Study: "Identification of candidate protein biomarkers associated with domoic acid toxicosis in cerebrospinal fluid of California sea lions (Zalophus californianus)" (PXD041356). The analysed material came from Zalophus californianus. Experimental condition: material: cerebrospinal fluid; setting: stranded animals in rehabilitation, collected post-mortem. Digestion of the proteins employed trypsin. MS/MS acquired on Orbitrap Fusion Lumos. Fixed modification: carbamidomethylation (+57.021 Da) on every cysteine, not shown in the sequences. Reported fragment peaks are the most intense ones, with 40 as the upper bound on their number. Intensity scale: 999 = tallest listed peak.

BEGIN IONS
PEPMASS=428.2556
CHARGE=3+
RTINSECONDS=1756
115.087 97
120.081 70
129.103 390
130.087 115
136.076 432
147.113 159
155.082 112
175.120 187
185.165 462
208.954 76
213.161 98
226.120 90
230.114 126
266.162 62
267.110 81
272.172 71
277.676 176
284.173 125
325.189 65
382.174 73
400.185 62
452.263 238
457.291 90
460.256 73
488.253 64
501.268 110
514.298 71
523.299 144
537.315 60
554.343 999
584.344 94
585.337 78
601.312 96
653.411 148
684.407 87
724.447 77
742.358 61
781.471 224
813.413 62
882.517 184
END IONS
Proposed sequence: LVSTTGAVPGKPR
Match probability: 99%
Formula: C56H99N17O17 | Organism: Zalophus californianus | Residues the ladder does not order: S3-T4, G10-K11
Peak assignments: [(155.08, "internal PG"), (175.12, "y1"), (185.17, "a2"), (213.16, "b2"), (230.11, "internal TGA"), (272.17, "y2"), (277.68, "y5++"), (325.19, "internal GAVP"), (457.29, "y4"), (537.32, "y5-NH3"), (554.34, "y5"), (585.34, "y12++"), (653.41, "y6"), (724.45, "y7"), (781.47, "y8"), (882.52, "y9")]